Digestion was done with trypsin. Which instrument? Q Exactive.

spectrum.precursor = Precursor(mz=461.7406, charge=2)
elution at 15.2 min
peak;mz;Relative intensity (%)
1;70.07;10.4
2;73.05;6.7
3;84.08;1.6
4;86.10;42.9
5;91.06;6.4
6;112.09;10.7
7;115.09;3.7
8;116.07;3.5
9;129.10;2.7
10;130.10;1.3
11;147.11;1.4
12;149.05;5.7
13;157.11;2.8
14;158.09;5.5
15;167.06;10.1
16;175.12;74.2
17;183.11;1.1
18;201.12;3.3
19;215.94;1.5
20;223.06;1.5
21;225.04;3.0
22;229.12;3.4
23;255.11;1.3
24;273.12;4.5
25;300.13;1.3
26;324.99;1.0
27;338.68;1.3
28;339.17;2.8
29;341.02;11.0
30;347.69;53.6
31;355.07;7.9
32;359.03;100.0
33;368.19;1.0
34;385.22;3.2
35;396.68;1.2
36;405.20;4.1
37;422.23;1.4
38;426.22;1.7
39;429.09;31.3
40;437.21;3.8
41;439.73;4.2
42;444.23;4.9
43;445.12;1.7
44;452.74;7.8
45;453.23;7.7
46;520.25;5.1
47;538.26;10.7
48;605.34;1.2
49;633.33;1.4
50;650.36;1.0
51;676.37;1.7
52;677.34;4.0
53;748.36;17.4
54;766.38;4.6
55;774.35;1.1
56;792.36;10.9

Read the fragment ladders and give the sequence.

Precursor: m/z 461.7406; charge: 2+; neutral mass: 921.467 Da.

Series: y; read from: C-terminus; start: water plus a proton (19.018):
y1 175.12: +156.10 = R
y3 437.21: +262.09 = a gap that could be D + F, or M + M
y4 538.26: +101.05 = T
The whole peptide (MH+) lies 384.21 above the last y ion, matching unidentified residues

Reading the b ions from the N-terminus, with a proton (1.007) as the start:
b2 229.12: +228.11 = a gap that could be D + L/I, or E + V, or M + P
b3 385.22: +156.10 = R
b5 633.33: +248.11 = a gap that could be F + T
b6 748.36: +115.03 = D
Subtract the last b ion from the whole peptide (MH+, less water): 156.10 = R

From b 633.33, y 437.21 and the neutral mass: 147.06 = F

Partial sequence: <228.11>RTFDR.

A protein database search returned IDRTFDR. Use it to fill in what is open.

ID weighs 228.111, for the gap of 228.11.
Calculated mass 921.467 Da; observed 921.467 Da.

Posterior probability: 0.99
Labelled peaks: 86.10 (Imm-L/I) | 112.09 (Imm-R-NH3) | 157.11 (y1-H2O) | 158.09 (y1-NH3) | 175.12 (y1) | 201.12 (a2) | 229.12 (b2) | 273.12 (y2-NH3) | 338.68 (y5-H2O++) | 339.17 (y5-NH3++) | 347.69 (y5++) | 368.19 (b3-NH3) | 385.22 (b3) | 396.68 (y6-NH3++) | 405.20 (y6++) | 437.21 (y3) | 452.74 (p-H2O++) | 453.23 (p-NH3++) | 520.25 (y4-H2O) | 538.26 (y4) | 605.34 (a5) | 633.33 (b5) | 677.34 (y5-NH3) | 748.36 (b6) | 792.36 (y6-NH3)